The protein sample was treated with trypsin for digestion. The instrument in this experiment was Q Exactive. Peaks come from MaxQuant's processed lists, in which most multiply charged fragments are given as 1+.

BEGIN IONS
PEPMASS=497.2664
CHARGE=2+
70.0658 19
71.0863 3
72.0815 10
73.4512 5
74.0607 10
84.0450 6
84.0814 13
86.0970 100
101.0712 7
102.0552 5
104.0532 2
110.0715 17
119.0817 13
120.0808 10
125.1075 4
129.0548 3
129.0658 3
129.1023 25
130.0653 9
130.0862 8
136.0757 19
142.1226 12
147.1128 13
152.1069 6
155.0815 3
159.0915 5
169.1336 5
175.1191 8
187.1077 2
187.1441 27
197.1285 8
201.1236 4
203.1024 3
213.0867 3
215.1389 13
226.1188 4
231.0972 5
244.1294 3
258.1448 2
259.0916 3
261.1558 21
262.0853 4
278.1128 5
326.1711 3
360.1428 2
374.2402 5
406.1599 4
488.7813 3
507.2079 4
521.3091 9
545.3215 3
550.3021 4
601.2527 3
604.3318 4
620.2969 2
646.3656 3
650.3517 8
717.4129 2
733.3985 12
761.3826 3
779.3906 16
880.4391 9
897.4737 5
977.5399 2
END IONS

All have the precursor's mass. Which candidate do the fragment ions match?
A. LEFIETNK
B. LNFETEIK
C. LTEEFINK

C, that is, LTEEFINK. Matching the b and y ions to the spectrum gives 4 for A, 2 for B and 9 for C.

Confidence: confident, 99%
Fragment annotation: [(86.0970, "L/I immonium"), (187.1441, "a2"), (129.1023, "y1-H2O"), (261.1558, "y2"), (779.3906, "y6"), (215.1389, "b2"), (84.0814, "K-NH3 immonium"), (147.1128, "y1"), (120.0808, "F immonium"), (74.0607, "T immonium"), (880.4391, "y7"), (521.3091, "y4"), (130.0862, "y1-NH3"), (650.3517, "y5"), (197.1285, "b2-H2O"), (84.0450, "E-H2O immonium"), (102.0552, "E immonium"), (231.0972, "int TE"), (374.2402, "y3"), (406.1599, "int EEF"), (507.2079, "int TEEF"), (203.1024, "int TE-CO"), (244.1294, "y2-NH3"), (326.1711, "b3-H2O"), (213.0867, "int TE-H2O"), (259.0916, "int EE"), (761.3826, "y6-H2O"), (360.1428, "int TEE"), (620.2969, "b5")]